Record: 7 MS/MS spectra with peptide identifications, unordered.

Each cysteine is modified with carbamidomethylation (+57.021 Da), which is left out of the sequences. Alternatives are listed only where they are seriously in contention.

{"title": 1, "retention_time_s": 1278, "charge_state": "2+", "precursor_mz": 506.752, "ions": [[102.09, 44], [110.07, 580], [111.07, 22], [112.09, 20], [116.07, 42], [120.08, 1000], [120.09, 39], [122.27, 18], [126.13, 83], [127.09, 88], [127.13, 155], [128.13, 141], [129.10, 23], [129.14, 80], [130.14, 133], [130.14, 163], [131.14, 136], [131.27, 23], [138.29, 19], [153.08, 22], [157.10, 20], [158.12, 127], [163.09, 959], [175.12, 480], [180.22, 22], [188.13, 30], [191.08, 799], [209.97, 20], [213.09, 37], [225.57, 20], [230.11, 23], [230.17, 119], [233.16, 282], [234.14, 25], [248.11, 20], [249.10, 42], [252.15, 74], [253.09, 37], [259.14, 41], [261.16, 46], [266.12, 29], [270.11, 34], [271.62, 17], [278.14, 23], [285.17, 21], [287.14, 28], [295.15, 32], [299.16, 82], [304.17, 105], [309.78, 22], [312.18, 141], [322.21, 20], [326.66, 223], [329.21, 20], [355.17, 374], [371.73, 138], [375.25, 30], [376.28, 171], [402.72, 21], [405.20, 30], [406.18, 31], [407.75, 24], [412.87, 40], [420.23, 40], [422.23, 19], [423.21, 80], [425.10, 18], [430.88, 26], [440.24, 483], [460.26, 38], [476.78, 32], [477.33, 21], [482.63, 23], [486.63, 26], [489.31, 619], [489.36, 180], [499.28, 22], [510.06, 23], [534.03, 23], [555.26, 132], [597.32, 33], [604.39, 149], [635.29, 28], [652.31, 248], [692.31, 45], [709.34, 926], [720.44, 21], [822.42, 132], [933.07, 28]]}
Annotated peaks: 175.12 y(1) +R, 312.18 y(2) +H, 440.24 y(3) +Q, 555.26 y(4) +D, 278.14 y(4)++, 652.31 y(5) +P, 326.66 y(5)++, 709.34 y(6) +G, 355.17 y(6)++, 822.42 y(7) +I, 191.08 b(1) +[+43.0058]-F, 304.17 b(2) +I, 295.15 y(2)-NH3, 422.23 y(3)-H2O, 423.21 y(3)-NH3, 635.29 y(5)-NH3, 692.31 y(6)-NH3, 163.09 a(1), 213.09 internal-PD, 266.12 internal-QH, 270.11 internal-GPD, 110.07 immonium H, 112.09 immonium R-NH3, 120.08 immonium F
Interpretation: [+43.0058]-FIGPDQHR, 99%
Formula: C44H65N15O13; Theoretical neutral mass: 1011.4886 Da; Matched intensity: 62%; Species: Homo sapiens; Precursor neutral mass: 1011.489 Da

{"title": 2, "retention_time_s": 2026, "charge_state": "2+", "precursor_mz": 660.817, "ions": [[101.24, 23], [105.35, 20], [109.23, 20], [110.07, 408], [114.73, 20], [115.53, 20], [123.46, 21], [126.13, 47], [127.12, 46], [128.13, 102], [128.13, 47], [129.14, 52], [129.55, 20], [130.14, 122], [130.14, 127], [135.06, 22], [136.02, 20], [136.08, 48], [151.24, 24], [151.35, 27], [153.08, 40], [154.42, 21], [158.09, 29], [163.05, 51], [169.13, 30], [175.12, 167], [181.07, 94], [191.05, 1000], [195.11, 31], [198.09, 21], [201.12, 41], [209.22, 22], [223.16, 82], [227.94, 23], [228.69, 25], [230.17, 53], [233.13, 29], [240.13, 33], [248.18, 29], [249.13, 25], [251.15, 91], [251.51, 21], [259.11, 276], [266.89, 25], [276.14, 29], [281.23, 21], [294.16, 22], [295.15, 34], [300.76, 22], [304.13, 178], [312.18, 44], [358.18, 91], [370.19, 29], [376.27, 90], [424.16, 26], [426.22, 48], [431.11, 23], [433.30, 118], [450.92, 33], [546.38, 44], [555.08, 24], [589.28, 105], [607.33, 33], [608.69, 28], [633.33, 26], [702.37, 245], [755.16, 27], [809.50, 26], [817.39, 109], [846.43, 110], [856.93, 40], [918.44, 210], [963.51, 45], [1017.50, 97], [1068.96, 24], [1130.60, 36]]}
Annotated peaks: 175.12 y(1) +R, 312.18 y(2) +H, 426.22 y(3) +N, 589.28 y(4) +Y, 702.37 y(5) +I, 817.39 y(6) +D, 918.44 y(7) +T, 1017.50 y(8) +V, 1130.60 y(9) +I, 191.05 b(1) +[+43.0058]-M[+15.9949], 304.13 b(2) +I, 158.09 y(1)-NH3, 295.15 y(2)-NH3, 240.13 b(2)-CH4SO, 163.05 a(1), 276.14 a(2), 201.12 internal-VT, 110.07 immonium H, 136.08 immonium Y
Interpretation: [+43.0058]-M[+15.9949]IVTDIYNHR, 90%
Formula: C56H89N17O18S; Theoretical neutral mass: 1319.6292 Da; Matched intensity: 53%; Species: Homo sapiens; Precursor neutral mass: 1319.619 Da

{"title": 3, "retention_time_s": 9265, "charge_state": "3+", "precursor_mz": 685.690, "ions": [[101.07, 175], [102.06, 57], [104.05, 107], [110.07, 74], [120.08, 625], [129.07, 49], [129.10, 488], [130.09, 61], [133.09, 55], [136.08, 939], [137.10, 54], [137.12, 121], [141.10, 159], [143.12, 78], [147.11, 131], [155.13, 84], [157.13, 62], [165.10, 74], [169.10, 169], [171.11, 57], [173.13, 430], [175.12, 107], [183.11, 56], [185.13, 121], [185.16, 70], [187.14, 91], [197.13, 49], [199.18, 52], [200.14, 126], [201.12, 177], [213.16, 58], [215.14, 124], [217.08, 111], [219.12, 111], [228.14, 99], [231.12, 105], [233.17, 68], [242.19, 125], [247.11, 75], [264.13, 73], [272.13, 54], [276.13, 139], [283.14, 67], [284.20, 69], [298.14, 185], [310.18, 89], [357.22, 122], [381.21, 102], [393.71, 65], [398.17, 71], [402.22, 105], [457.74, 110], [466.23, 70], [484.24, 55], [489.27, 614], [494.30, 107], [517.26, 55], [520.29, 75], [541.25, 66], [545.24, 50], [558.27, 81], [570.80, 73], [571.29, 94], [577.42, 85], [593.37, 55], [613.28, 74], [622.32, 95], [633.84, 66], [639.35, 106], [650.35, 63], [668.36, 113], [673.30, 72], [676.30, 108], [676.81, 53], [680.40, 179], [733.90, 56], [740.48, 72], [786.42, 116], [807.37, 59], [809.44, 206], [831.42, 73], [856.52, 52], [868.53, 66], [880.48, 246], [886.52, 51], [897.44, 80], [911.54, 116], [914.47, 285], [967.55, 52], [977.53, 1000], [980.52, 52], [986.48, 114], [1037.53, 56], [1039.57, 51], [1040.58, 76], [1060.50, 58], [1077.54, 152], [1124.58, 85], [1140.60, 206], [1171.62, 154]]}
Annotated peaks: 147.11 y(1) +K, 310.18 y(2) +Y, 381.21 y(3) +A, 494.30 y(4) +L, 593.37 y(5) +V, 680.40 y(6) +S, 809.44 y(7) +E, 880.48 y(8) +A, 977.53 y(9) +P, 489.27 y(9)++, 1140.60 y(10) +Y, 570.80 y(10)++, 242.19 b(2) +LK, 357.22 b(3) +D, 639.35 b(6) +PAN, 786.42 b(7) +F, 393.71 b(7)++, 914.47 b(8) +Q, 457.74 b(8)++, 1077.54 b(9) +Y, 129.10 y(1)-H2O, 130.09 y(1)-NH3, 622.32 b(6)-NH3, 897.44 b(8)-NH3, 1060.50 b(9)-NH3, 141.10 internal-PA-CO, 157.13 internal-LA-CO, 169.10 internal-PA, 185.13 internal-LA, 185.16 internal-VL-CO, 213.16 internal-VL, 217.08 internal-ES, 276.13 internal-FQ, 283.14 internal-PAN, 284.20 internal-VLA, 298.14 internal-PAE, 398.17 internal-DPAN, 484.24 internal-PAESV, 558.27 internal-PANFQ, 101.07 immonium Q, 102.06 immonium E, 120.08 immonium F, 136.08 immonium Y
Interpretation: LKDPANFQYPAESVLAYK as its M+1 isotope, 90%
Formula: C96H144N22O28; Theoretical neutral mass: 2053.0520 Da; Matched intensity: 62%; Species: Homo sapiens; Precursor neutral mass: 2054.048 Da (M+1 peak)

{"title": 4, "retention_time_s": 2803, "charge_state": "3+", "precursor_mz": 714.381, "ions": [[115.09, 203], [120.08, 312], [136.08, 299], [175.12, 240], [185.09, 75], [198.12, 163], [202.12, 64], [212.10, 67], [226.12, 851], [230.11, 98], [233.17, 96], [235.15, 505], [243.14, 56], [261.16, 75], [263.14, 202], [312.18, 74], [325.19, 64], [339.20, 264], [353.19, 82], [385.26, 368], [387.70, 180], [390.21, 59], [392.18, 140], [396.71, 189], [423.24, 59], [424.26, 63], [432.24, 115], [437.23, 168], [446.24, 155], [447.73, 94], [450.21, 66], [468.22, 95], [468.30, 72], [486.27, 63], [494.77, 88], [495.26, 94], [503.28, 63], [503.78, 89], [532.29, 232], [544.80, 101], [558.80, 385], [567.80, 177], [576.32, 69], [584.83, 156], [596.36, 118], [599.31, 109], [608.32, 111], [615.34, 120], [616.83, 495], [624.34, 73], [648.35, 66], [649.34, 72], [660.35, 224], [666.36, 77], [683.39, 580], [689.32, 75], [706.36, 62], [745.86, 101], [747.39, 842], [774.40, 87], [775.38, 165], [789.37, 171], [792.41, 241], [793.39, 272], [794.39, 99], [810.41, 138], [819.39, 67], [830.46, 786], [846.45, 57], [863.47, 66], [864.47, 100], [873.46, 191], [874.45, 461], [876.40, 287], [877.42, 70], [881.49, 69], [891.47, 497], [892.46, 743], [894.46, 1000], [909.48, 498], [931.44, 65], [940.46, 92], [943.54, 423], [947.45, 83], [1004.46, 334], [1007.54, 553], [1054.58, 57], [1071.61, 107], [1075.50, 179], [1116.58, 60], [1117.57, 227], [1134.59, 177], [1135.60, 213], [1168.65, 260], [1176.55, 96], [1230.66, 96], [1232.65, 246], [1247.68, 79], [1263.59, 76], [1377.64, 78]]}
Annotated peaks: 175.12 y(1) +R, 385.26 y(3) +PI, 532.29 y(4) +M[+15.9949], 660.35 y(5) +Q, 747.39 y(6) +S, 894.46 y(7) +F, 447.73 y(7)++, 1007.54 y(8) +L, 1135.60 y(9) +Q, 1232.65 y(10) +P, 616.83 y(10)++, 230.11 b(2) +QT, 666.36 b(6), 810.41 b(8) +GS, 909.48 b(9) +V, 503.78 b(10)++ +P, 1134.59 b(11) +Q, 567.80 b(11)++, 1247.68 b(12) +L, 624.34 b(12)++, 468.30 y(4)-CH4SO, 596.36 y(5)-CH4SO, 683.39 y(6)-CH4SO, 830.46 y(7)-CH4SO, 877.42 y(7)-NH3, 943.54 y(8)-CH4SO, 1071.61 y(9)-CH4SO, 1168.65 y(10)-CH4SO, 584.83 y(10)-CH4SO++, 608.32 y(10)-NH3++, 212.10 b(2)-H2O, 325.19 b(3)-H2O, 424.26 b(4)-H2O, 648.35 b(6)-H2O, 649.34 b(6)-NH3, 706.36 b(7)-NH3, 353.19 b(7)-H2O++, 792.41 b(8)-H2O, 793.39 b(8)-NH3, 396.71 b(8)-H2O++, 891.47 b(9)-H2O, 892.46 b(9)-NH3, 446.24 b(9)-H2O++, 494.77 b(10)-H2O++, 495.26 b(10)-NH3++, 1116.58 b(11)-H2O, 1117.57 b(11)-NH3, 558.80 b(11)-H2O++, 1230.66 b(12)-NH3, 615.34 b(12)-H2O++, 202.12 a(2), 881.49 a(9), 198.12 internal-PQ-CO, 226.12 internal-PQ, 233.17 internal-LF-CO, 261.16 internal-LF, 339.20 internal-PQL, 120.08 immonium F
Interpretation: QTLVSHGSVPQLFSQM[+15.9949]PIR, 99%
Formula: C94H153N27O28S; Theoretical neutral mass: 2140.1099 Da; Matched intensity: 71%; Species: Homo sapiens; Precursor neutral mass: 2140.121 Da

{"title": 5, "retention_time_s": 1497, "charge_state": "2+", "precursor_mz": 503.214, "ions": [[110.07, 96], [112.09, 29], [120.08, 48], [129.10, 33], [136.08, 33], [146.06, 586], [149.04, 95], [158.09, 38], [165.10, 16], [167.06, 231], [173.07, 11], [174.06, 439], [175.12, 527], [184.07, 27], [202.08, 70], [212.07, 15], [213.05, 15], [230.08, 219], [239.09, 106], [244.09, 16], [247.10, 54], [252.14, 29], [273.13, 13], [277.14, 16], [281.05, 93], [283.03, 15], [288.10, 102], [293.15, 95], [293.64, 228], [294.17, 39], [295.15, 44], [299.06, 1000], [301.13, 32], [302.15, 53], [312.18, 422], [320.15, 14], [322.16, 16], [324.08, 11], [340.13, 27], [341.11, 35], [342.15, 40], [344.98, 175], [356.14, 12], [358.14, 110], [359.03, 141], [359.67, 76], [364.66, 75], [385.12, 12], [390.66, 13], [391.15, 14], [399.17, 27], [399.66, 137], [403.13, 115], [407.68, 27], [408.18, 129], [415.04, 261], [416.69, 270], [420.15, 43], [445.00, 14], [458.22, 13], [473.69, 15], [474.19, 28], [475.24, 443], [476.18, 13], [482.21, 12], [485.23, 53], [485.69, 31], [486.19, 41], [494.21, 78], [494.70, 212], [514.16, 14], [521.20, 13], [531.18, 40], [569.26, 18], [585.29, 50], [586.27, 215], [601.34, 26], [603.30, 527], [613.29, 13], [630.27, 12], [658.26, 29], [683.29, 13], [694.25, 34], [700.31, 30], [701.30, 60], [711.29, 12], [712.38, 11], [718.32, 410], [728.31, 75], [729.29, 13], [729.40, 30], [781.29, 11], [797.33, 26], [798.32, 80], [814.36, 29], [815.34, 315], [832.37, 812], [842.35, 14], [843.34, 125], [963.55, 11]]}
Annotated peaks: 175.12 y(1) +R, 312.18 y(2) +H, 475.24 y(3) +Y, 603.30 y(4) +Q, 302.15 y(4)++, 718.32 y(5) +D, 359.67 y(5)++, 832.37 y(6) +N, 416.69 y(6)++, 174.06 b(1) +[+42.0106]-M, 288.10 b(2) +N, 403.13 b(3) +D, 531.18 b(4) +Q, 694.25 b(5) +Y, 158.09 y(1)-NH3, 294.17 y(2)-H2O, 295.15 y(2)-NH3, 458.22 y(3)-NH3, 585.29 y(4)-H2O, 586.27 y(4)-NH3, 293.64 y(4)-NH3++, 700.31 y(5)-H2O, 701.30 y(5)-NH3, 814.36 y(6)-H2O, 815.34 y(6)-NH3, 407.68 y(6)-H2O++, 408.18 y(6)-NH3++, 385.12 b(3)-H2O, 514.16 b(4)-NH3, 146.06 a(1), 494.21 prec-H2O++, 494.70 prec-NH3++, 202.08 internal-ND-CO, 230.08 internal-ND, 244.09 internal-DQ, 273.13 internal-YH-CO, 301.13 internal-YH, 358.14 internal-NDQ, 521.20 internal-NDQY, 110.07 immonium H, 112.09 immonium R-NH3, 136.08 immonium Y
Interpretation: [+42.0106]-MNDQYHR, 99%
Formula: C41H60N14O14S; Theoretical neutral mass: 1004.4134 Da; Matched intensity: 66%; Species: Homo sapiens; Precursor neutral mass: 1004.413 Da

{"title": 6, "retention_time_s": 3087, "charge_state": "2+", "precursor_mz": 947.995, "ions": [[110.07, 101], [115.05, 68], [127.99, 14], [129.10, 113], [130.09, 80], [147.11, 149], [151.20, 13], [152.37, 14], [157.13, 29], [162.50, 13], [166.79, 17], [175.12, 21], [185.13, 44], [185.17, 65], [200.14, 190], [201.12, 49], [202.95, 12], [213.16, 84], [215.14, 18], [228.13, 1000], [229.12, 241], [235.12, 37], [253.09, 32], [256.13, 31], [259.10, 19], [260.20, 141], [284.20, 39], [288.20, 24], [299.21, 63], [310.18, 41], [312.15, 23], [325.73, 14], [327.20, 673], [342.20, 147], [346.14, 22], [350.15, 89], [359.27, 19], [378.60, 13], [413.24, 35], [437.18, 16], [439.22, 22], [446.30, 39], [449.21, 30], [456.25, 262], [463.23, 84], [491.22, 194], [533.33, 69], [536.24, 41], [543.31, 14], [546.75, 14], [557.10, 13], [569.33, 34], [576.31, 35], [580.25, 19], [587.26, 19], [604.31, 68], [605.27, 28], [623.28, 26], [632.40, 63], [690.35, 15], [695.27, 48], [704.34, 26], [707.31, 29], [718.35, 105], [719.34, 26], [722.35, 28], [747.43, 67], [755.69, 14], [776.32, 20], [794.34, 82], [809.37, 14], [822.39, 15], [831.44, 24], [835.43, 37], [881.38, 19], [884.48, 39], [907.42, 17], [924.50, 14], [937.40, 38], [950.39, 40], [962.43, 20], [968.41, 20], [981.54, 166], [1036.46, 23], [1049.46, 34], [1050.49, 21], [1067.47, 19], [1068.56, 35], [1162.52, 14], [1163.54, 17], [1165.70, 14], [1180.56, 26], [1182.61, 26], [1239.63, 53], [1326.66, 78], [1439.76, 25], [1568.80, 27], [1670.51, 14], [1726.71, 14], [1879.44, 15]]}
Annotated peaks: 147.11 y(1) +K, 260.20 y(2) +L, 359.27 y(3) +V, 446.30 y(4) +S, 533.33 y(5) +S, 632.40 y(6) +V, 747.43 y(7) +D, 884.48 y(8) +H, 981.54 y(9) +P, 1068.56 y(10) +S, 1182.61 y(11) +N, 1239.63 y(12) +G, 1326.66 y(13) +S, 1439.76 y(14) +L, 1568.80 y(15) +E, 115.05 b(1) +[+43.0058]-A, 228.13 b(2) +L, 327.20 b(3) +V, 456.25 b(4) +E, 569.33 b(5) +L, 129.10 y(1)-H2O, 130.09 y(1)-NH3, 200.14 a(2), 299.21 a(3), 185.17 internal-LV-CO, 201.12 internal-LS, 213.16 internal-LV, 229.12 internal-VE, 235.12 internal-PH, 253.09 internal-HD, 259.10 internal-SGN, 342.20 internal-LVE, 346.14 internal-SGNS, 350.15 internal-PHD, 437.18 internal-SPHD, 449.21 internal-PHDV, 536.24 internal-PHDVS, 623.28 internal-PHDVSS, 110.07 immonium H
Interpretation: [+43.0058]-ALVELSGNSPHDVSSVLK, 99%
Formula: C81H135N23O29; Theoretical neutral mass: 1893.9796 Da; Matched intensity: 71%; Species: Homo sapiens; Precursor neutral mass: 1893.975 Da

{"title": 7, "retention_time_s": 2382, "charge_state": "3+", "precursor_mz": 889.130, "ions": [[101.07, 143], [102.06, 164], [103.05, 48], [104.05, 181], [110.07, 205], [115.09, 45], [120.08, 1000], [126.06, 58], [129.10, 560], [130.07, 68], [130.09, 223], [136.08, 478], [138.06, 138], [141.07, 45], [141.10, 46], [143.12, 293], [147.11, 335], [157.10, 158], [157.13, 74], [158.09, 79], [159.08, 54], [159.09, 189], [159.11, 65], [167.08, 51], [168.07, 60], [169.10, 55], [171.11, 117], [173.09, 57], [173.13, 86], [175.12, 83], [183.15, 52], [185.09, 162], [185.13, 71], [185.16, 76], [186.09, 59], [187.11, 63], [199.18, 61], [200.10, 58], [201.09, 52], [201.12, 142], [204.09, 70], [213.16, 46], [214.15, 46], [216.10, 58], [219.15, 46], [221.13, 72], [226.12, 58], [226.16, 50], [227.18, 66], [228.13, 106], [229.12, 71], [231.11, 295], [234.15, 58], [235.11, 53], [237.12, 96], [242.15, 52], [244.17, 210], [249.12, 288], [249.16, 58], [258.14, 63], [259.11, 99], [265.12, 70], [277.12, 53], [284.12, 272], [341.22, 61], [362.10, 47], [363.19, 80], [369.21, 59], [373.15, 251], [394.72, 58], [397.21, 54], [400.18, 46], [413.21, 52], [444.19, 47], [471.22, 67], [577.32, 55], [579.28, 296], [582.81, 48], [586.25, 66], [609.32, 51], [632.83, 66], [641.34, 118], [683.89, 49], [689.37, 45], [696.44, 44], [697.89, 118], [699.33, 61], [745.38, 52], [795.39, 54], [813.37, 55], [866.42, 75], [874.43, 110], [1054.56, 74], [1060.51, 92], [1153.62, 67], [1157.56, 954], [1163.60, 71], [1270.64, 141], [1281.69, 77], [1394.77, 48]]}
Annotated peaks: 147.11 y(1) +K, 745.38 y(6), 874.43 y(7) +E, 1060.51 y(8) +W, 1157.56 y(9) +P, 579.28 y(9)++, 1270.64 y(10) +L, 185.09 b(2) +SP, 400.18 b(4) +SQ, 471.22 b(5) +A, 586.25 b(6) +D, 699.33 b(7) +I, 813.37 b(8) +N, 1054.56 b(10) +KI, 1153.62 b(11) +V, 577.32 b(11)++, 1281.69 b(12) +Q, 641.34 b(12)++, 1394.77 b(13) +I, 697.89 b(13)++, 129.10 y(1)-H2O, 130.09 y(1)-NH3, 167.08 b(2)-H2O, 632.83 b(12)-NH3++, 689.37 b(13)-NH3++, 157.10 a(2), 341.22 internal-IVQ, 444.19 internal-WEQ, 101.07 immonium Q, 102.06 immonium E, 159.09 immonium W
Interpretation: SPSQADINKIVQILPWEQNEQVK as its M+1 isotope, 90%
Formula: C118H190N32O38; Theoretical neutral mass: 2663.3919 Da; Matched intensity: 39%; Species: Homo sapiens; Precursor neutral mass: 2664.368 Da (M+1 peak)

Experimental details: Origin (species): Homo sapiens. The protease here was trypsin. Fragmentation = HCD.